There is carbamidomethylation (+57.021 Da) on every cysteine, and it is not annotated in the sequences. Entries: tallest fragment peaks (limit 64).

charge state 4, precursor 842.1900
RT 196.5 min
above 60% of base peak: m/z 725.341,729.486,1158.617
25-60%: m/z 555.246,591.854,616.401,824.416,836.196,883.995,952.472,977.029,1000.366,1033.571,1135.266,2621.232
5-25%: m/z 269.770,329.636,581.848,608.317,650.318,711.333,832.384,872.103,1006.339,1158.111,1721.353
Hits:
1. LPNDDIGVQVSYLGEPHTFTPEQVLAALLTK 90%
Elemental formula: C153H241N37O48 | Error: -7.3 ppm | Bond coverage: 8 of 30 | From protein: Heat shock protein 110 (hsp-110, Q05036) | Species: Caenorhabditis elegans | Observed mass: 3364.731 Da | Order not shown by the fragments: L1-D5, I6-G7, S11-T20, P21-V24, A26-K31
What each peak is:
mz,ion
616.401,y6
729.486,y7
591.854,y11(2+)
1158.111,y21(2+)
555.246,b5
725.341,b7
824.416,b8
952.472,b9
650.318,b6-H2O

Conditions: Derived from Caenorhabditis elegans. The study asks whether mild iron depletion, through frataxin silencing or the iron chelator bipyridine, protects C. elegans against hypoxia-, age- and proteotoxicity-induced neuromuscular decline, possibly by counteracting ferroptosis. Proteomics of worm lysates was used to examine the mechanism. About 4000 worms per sample lysed with a TissueLyser II, in-solution tryptic digestion, micro-SPE clean-up, LC-MS/MS on a Q Exactive. Conditions of this sample: material: whole worms; extract: tryptic digest of worm lysate. Protease used: trypsin. For these measurements the instrument was Q Exactive.